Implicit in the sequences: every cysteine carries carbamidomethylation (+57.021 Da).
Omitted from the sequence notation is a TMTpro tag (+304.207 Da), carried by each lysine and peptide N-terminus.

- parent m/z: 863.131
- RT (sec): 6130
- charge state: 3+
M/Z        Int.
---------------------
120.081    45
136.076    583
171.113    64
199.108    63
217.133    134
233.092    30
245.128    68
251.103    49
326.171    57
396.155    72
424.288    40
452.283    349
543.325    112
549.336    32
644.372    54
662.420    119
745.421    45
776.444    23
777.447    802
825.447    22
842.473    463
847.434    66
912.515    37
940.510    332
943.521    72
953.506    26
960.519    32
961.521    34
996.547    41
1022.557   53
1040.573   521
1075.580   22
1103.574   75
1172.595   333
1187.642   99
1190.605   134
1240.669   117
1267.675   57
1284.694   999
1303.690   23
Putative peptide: FPLDYYSIPFPTPTTPLTGR (confidence 0.99)
Chemical formula: C118[13C]7H184N24[15N]2O33
Calculated monoisotopic mass: 2586.3695 Da
Cleavages seen: 15 of 19
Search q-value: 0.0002
Order not fixed by the main ion series: P16-R20
What each peak is: y5 at 543.33 | y6 at 644.37 | y7 at 745.42 | y8 at 842.47 | y9 at 943.52 | y10 at 1040.57 | y11 at 1187.64 | y12 at 1284.69 | b1 at 452.28 | b2 at 549.34 | b3 at 662.42 | b4 at 777.45 | b5 at 940.51 | b6 at 1103.57 | b7 at 1190.61 | b8 at 1303.69 | y8-NH3 at 825.45 | y10-H2O at 1022.56 | y12-NH3 at 1267.68 | b7-H2O at 1172.60 | a1 at 424.29 | a5 at 912.52 | a6 at 1075.58 | internal-PT-CO at 171.11 | internal-PT at 199.11 | internal-PF-CO at 217.13 | internal-YS-H2O at 233.09 | internal-PF at 245.13 | internal-YS at 251.10 | internal-PLD at 326.17 | imm. F at 120.08 | imm. Y at 136.08

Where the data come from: The sample derives from Rattus norvegicus. Recorded for this sample: material: hippocampus; time: aged (70 weeks old at start); tmt mix: ethanol gavage and water gavage rats; fraction: 20. Peptides were generated by digestion with trypsin. Instrument: Q Exactive HF.